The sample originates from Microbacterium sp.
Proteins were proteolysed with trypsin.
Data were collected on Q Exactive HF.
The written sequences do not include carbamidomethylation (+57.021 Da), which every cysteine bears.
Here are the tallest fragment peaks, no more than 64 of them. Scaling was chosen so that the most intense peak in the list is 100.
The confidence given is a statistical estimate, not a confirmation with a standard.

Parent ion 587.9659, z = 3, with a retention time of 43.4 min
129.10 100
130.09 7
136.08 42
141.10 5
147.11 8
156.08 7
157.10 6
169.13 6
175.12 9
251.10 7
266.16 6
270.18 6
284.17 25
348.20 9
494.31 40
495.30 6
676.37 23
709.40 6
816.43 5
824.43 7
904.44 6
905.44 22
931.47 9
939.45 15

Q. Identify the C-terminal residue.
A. Lysine, symbol K.

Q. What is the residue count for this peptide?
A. Length: 15 residues.

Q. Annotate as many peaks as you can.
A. 147.11: y1, 284.17: y2, 494.31: y4, 709.40: y6, 824.43: y7, 939.45: y8, 676.37: b6, 129.10: y1-H2O, 130.09: y1-NH3, 266.16: y2-H2O, 141.10: b3-H2O^2+, 495.30: b5-H2O, 157.10: internal GV, 270.18: internal LGV, 348.20: internal PLH, 136.08: Imm-Y

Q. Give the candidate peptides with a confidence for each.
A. KLGVDYFDDSQPLHK (almost certain)

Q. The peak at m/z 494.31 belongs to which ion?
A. m/z 494.31 is labelled y4, which refers to the last 4 residues (PLHK), charge 1+.

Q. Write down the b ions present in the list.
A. b6.

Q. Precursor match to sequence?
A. The calculated value is m/z 587.9651, and the resulting error is +1.4 ppm.